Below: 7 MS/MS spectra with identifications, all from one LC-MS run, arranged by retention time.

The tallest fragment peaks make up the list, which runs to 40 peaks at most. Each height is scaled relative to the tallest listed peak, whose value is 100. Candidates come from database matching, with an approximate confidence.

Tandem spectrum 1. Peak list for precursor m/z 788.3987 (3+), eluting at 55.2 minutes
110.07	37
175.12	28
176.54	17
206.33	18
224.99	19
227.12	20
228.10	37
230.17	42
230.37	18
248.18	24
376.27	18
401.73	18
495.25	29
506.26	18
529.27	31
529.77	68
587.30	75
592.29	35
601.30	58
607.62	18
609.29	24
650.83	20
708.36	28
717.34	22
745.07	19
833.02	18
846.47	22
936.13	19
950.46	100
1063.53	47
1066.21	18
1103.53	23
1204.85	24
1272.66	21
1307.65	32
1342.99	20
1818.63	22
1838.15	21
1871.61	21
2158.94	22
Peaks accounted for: y1 at 175.12, intact tag at 230.17, b7++ at 529.27, b9-H2O++ at 592.29, b9++ at 601.30, y5 at 609.29, b10++ at 650.83, y6 at 708.36, y9 at 950.46, y10 at 1063.53
Sequence: [TMT6plex]-LREGQEDGSVLGGQVGTFER, probability 90%
Calculated mass: 2362.2080 Da
Error: -14.3 ppm
Cleavages seen: 7 of 19

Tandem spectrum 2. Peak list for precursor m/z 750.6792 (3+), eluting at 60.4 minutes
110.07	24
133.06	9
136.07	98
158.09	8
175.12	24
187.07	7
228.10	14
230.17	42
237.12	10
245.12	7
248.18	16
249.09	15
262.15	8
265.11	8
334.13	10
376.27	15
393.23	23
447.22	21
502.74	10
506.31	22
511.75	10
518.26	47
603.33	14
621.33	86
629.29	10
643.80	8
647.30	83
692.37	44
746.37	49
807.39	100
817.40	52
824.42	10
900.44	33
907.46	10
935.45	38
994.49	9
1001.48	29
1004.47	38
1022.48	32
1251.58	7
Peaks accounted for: imm. Y at 136.07, y1-NH3 at 158.09, y1 at 175.12, int(DA) at 187.07, intact tag at 230.17, int(YT-CO) at 237.12, y2-NH3 at 245.12, int(TM[Oxidation]) at 249.09, y2 at 262.15, int(YT) at 265.11, b1 at 393.23, y4 at 447.22, b2 at 506.31, y5 at 518.26, b3-H2O at 603.33, b3 at 621.33, y6-H2O at 629.29, y6 at 647.30, b4 at 692.37, y7 at 746.37, b5 at 807.39, y8 at 817.40, y9-CH4SO at 900.44, a6 at 907.46, b6 at 935.45, a7 at 994.49, y10-CH4SO at 1001.48, b7-H2O at 1004.47, b7 at 1022.48, y12-CH4SO at 1251.58
Sequence: [TMT6plex]-YLDADQSYTM[Oxidation]AVEAGQSR, probability 99%
Calculated mass: 2249.0473 Da
Error: -14.0 ppm
Cleavages seen: 14 of 17

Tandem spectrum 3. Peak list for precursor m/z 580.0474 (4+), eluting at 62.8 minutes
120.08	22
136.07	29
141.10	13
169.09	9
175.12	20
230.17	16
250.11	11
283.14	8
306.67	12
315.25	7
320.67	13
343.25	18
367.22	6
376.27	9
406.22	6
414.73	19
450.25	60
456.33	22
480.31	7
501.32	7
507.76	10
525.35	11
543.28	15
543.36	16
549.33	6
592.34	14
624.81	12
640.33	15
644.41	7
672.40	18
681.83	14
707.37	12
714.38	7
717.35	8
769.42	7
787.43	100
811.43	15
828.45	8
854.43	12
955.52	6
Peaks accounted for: imm. Y at 136.07, int(PA-CO) at 141.10, int(PA) at 169.09, y1 at 175.12, intact tag at 230.17, int(PAN) at 283.14, y5-H2O++ at 306.67, a1 at 315.25, b1 at 343.25, y7-NH3++ at 406.22, y7++ at 414.73, y8++ at 450.25, b2 at 456.33, y4 at 501.32, y9++ at 507.76, b3-H2O at 525.35, y10++ at 543.28, b3 at 543.36, y11++ at 624.81, a4 at 644.41, b4 at 672.40, y12++ at 681.83, y6-NH3 at 714.38, y13++ at 717.35, b5-H2O at 769.42, b5 at 787.43, y7-NH3 at 811.43, y7 at 828.45, b7 at 955.52
Sequence: [TMT6plex]-LLSEDPANYADAPTEGIRR, probability 99%
Calculated mass: 2316.1913 Da
Error: -13.3 ppm
Cleavages seen: 14 of 18

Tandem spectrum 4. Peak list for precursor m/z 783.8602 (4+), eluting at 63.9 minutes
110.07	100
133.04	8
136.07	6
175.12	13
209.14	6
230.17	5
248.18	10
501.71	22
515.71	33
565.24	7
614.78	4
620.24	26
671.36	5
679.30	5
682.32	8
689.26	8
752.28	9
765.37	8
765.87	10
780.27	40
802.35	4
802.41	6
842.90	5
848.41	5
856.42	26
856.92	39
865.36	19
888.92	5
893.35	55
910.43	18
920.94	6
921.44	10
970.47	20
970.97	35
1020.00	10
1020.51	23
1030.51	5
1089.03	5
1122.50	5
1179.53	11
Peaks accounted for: imm. H at 110.07, imm. C(cam) at 133.04, imm. Y at 136.07, y1 at 175.12, intact tag at 230.17, b6++ at 515.71, b7++ at 565.24, b8++ at 614.78, b3 at 620.24, b9++ at 679.30, y5 at 682.32, a4 at 752.28, b4 at 780.27, a5 at 865.36, b5 at 893.35, y7 at 910.43, y9 at 1122.50, y10 at 1179.53
Sequence: [TMT6plex]-DC[Carbamidomethyl]DC[Carbamidomethyl]LHVVEPM[Oxidation]PVRGPDVEAYC[Carbamidomethyl]LR, probability 99%
Calculated mass: 3131.4500 Da
Error: -12.2 ppm
Cleavages seen: 12 of 23

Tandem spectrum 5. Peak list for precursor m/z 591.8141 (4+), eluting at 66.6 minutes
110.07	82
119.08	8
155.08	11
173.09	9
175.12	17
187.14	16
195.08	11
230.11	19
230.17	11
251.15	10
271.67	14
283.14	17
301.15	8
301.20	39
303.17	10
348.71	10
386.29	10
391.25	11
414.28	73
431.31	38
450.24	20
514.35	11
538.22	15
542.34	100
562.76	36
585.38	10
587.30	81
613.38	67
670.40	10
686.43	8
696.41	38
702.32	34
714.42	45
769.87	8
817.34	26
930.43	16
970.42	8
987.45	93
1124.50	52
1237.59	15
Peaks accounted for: imm. H at 110.07, int(AT-H2O) at 155.08, int(AT) at 173.09, y1 at 175.12, int(HG) at 195.08, int(TQ) at 230.11, intact tag at 230.17, int(LH) at 251.15, int(QAT-H2O) at 283.14, int(QAT) at 301.15, b1 at 301.20, y2 at 303.17, a2 at 386.29, b2 at 414.28, y3 at 450.24, a3 at 514.35, b3 at 542.34, y9++ at 562.76, a4 at 585.38, y4 at 587.30, b4 at 613.38, a5 at 686.43, b5-H2O at 696.41, y5 at 702.32, b5 at 714.42, y6 at 817.34, y7 at 930.43, y8-NH3 at 970.42, y8 at 987.45, y9 at 1124.50, y10 at 1237.59
Sequence: [TMT6plex]-ALQATLATQLHGIDDHFQR, probability 99%
Calculated mass: 2363.2549 Da
Error: -11.7 ppm
Cleavages seen: 15 of 18

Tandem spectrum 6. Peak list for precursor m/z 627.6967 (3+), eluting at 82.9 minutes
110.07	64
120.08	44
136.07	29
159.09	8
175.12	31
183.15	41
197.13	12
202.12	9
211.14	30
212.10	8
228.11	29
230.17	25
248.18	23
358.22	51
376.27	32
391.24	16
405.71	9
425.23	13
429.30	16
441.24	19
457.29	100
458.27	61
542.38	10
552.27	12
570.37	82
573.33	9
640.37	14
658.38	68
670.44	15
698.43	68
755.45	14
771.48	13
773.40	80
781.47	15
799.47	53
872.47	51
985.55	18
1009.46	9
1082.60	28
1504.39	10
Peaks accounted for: y1 at 175.12, int(PL-CO) at 183.15, int(PV) at 197.13, int(PL) at 211.14, intact tag at 230.17, b1 at 358.22, int(PLVD) at 425.23, a2 at 429.30, y4-NH3 at 441.24, b2 at 457.29, y4 at 458.27, a3 at 542.38, b3 at 570.37, y6-H2O at 640.37, y6 at 658.38, a4 at 670.44, b4 at 698.43, a5 at 771.48, y7 at 773.40, b5-H2O at 781.47, b5 at 799.47, y8 at 872.47, y9 at 985.55, y10 at 1082.60
Sequence: [TMT6plex]-QVIQTPLVDSLPVSR, probability 99%
Calculated mass: 1880.0934 Da
Error: -13.3 ppm
Cleavages seen: 11 of 14

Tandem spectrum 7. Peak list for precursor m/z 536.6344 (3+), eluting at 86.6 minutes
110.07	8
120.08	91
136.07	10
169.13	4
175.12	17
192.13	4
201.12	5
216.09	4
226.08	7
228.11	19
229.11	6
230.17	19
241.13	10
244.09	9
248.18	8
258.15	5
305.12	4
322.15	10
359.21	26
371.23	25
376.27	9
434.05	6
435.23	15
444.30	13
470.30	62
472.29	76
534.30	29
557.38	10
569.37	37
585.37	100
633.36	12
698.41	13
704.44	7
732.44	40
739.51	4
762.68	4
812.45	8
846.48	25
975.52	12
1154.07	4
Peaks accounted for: imm. F at 120.08, y1 at 175.12, int(EV-CO) at 201.12, int(NE-CO) at 216.09, int(NE-H2O) at 226.08, int(EV) at 229.11, intact tag at 230.17, int(NE) at 244.09, y2-CH4SO at 258.15, y2-NH3 at 305.12, y2 at 322.15, b1 at 359.21, y3-CH4SO at 371.23, y3 at 435.23, a2 at 444.30, y4-CH4SO at 470.30, b2 at 472.29, y4 at 534.30, a3 at 557.38, y5-CH4SO at 569.37, b3 at 585.37, y5 at 633.36, y6-CH4SO at 698.41, a4 at 704.44, b4 at 732.44, y7-CH4SO at 812.45, b5 at 846.48, b6 at 975.52
Sequence: [TMT6plex]-ELLFNEVVIM[Oxidation]R, probability 99%
Calculated mass: 1606.8956 Da
Error: -8.8 ppm
Cleavages seen: 10 of 10

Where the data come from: The sample under study is from Mus musculus. Proteins were cut into peptides with trypsin. Acquisition details: instrument Orbitrap Exploris 240, fragmentation HCD.